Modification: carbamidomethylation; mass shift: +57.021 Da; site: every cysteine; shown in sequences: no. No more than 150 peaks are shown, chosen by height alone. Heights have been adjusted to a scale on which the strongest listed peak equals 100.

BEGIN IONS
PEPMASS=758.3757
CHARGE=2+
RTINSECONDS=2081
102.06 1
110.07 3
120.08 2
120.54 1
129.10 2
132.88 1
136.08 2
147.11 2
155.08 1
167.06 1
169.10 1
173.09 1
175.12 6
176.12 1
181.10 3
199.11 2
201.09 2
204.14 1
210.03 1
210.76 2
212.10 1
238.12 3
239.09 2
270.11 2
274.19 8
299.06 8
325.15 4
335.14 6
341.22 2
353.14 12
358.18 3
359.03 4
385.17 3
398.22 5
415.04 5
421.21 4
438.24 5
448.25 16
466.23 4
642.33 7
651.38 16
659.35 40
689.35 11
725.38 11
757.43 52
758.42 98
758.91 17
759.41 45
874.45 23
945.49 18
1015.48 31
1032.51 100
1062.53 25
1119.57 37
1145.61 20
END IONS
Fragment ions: immonium F = 120.08 | y1-H2O = 129.10 | y1 = 147.11 | int. GP = 155.08 | int. PT-H2O = 181.10 | int. PT = 199.11 | y2 = 204.14 | int. PN = 212.10 | b3 = 270.11 | b4-H2O = 353.14 | y4 = 448.25 | b5-H2O = 466.23 | y6-NH3 = 642.33 | y6 = 659.35 | y8 = 874.45 | y9 = 945.49 | y10-NH3 = 1015.48 | y10 = 1032.51 | y11 = 1145.61
Leading candidate: DGPTISANTPNPFGK (0.99)
PTMs: none; Monoisotopic mass: 1514.7365 Da; Matched intensity: 42%; Bonds covered: 9 of 14; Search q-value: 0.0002; Protein's organism: Chlamydomonas reinhardtii

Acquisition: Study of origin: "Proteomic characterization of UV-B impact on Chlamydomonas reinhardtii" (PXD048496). Source organism: Chlamydomonas reinhardtii. Recorded for this sample: material: cells, membrane-enriched pellet; treatment: UV-B; time: 16 h; medium: High Salt Medium. Cleavage enzyme: trypsin. Instrument of acquisition: Q Exactive HF.